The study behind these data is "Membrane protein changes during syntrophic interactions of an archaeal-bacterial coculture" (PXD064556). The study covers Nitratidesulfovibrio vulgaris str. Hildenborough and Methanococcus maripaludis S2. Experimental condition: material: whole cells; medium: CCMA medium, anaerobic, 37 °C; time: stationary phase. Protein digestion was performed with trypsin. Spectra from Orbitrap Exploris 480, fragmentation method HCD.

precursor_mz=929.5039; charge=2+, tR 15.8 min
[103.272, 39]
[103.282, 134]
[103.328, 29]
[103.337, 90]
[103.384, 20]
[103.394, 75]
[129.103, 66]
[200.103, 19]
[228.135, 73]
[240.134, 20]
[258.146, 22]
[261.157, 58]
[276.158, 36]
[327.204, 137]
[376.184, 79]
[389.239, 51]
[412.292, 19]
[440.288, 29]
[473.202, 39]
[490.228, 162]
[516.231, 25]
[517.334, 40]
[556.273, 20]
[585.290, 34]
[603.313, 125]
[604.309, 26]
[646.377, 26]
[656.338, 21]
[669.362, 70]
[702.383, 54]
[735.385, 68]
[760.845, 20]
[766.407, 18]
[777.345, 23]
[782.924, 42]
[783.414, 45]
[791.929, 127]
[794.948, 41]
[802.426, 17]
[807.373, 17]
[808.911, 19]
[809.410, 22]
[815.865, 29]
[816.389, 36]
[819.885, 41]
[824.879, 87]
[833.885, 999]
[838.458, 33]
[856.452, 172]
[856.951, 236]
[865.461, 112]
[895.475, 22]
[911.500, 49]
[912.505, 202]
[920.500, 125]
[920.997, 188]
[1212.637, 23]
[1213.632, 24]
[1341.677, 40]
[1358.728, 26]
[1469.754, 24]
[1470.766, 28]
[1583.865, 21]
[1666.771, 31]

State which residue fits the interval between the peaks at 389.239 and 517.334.
Gap of 128.095 observed, consistent with residue mass 128.095 for lysine (K).

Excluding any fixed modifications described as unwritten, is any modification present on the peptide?
Nope.

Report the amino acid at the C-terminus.
That is lysine (K).

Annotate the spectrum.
[(276.158, "y2+ +EK"), (389.239, "y3+ +L"), (517.334, "y4+ +K"), (646.377, "y5+ +E"), (1358.728, "y11+"), (808.911, "y13++ +EE"), (865.461, "y14++ +L"), (1212.637, "b10+"), (1341.677, "b11+ +E"), (1469.754, "b12+ +K"), (735.385, "b12++"), (791.929, "b13++ +L"), (856.452, "b14++ +E"), (129.103, "y1-H2O+"), (258.146, "y2-H2O+"), (1213.632, "y10-NH3+"), (1470.766, "y12-NH3+"), (856.951, "y14-NH3++"), (782.924, "b13-H2O++"), (783.414, "b13-NH3++"), (920.500, "precursor-H2O++"), (920.997, "precursor-NH3++"), (809.410, "y13++ isotope")]

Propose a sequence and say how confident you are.
KLEEQGERLEEKLEK
Probability correct: 0.99

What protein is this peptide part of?
Ribonuclease Y (rny, Q728D2, Nitratidesulfovibrio vulgaris), residues 89 to 103.

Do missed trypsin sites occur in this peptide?
3: after K1, R8 and K12.

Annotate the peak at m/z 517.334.
m/z: 517.334 | Ion: y4+ | Description: the last 4 residues (KLEK), charge 1+